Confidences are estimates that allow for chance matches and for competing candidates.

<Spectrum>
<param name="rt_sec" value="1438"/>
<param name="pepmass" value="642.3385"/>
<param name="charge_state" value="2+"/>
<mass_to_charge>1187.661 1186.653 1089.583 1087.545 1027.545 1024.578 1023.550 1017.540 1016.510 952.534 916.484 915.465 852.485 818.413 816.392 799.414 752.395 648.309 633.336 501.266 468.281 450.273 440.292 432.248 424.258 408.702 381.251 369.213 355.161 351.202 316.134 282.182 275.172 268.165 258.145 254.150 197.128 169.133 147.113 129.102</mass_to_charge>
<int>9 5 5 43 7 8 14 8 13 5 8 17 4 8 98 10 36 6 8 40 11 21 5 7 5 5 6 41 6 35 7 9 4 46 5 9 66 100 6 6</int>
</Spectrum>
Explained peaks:
m/z 147.113: y(1)
m/z 501.266: y(4)
m/z 816.392: y(7)
m/z 408.702: y(7)²⁺
m/z 915.465: y(8)
m/z 1016.510: y(9)
m/z 1087.545: y(10)
m/z 197.128: b(2)
m/z 268.165: b(3)
m/z 369.213: b(4)
m/z 468.281: b(5)
m/z 129.102: y(1)-H2O
m/z 258.145: y(2)-H2O
m/z 752.395: y(7)-CH4SO
m/z 1023.550: y(10)-CH4SO
m/z 351.202: b(4)-H2O
m/z 450.273: b(5)-H2O
m/z 169.133: a(2)
m/z 633.336: precursor-H2O²⁺
m/z 316.134: internal PAM[+15.9949]
m/z 355.161: internal PQE
Proposed peptide: PVATVPAM[+15.9949]PQEK
Confidence in the match: almost certain
Mods: oxidation on M8 | Chemical formula: C56H94N14O18S | Precursor mass error: +2.6 ppm | Protein: Ribosome-binding protein 1 (RRBP1, Q9P2E9) | Taxon: Homo sapiens | Order not shown by the fragments: P1-V2, P6-M8, P9-E11

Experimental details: Sample: Homo sapiens. Fragmentation was done with HCD.